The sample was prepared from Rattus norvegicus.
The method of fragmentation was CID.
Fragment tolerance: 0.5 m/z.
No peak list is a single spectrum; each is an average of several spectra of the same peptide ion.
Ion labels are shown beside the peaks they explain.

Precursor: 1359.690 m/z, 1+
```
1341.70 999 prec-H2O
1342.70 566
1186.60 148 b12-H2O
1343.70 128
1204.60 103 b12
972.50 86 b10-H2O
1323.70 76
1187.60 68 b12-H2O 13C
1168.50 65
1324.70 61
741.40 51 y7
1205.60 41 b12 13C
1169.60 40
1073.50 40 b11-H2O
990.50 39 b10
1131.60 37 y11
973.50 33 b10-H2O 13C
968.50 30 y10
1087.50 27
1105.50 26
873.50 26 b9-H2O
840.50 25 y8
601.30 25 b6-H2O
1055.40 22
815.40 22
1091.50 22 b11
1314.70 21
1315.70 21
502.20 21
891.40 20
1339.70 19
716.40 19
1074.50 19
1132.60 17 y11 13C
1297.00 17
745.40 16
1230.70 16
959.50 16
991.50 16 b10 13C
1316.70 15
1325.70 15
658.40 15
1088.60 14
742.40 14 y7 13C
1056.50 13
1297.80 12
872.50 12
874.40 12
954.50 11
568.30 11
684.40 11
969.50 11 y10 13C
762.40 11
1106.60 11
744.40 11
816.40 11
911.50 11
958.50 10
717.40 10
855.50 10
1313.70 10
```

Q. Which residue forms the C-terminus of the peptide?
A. Histidine (H).

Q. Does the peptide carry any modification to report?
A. No.

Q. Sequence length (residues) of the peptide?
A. 13 amino acid residues.

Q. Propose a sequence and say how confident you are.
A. EVYGAVGSQVTLH
Probability correct: 99%

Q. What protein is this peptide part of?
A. Myelin protein P0 (Mpz, P06907), residues 37 to 49.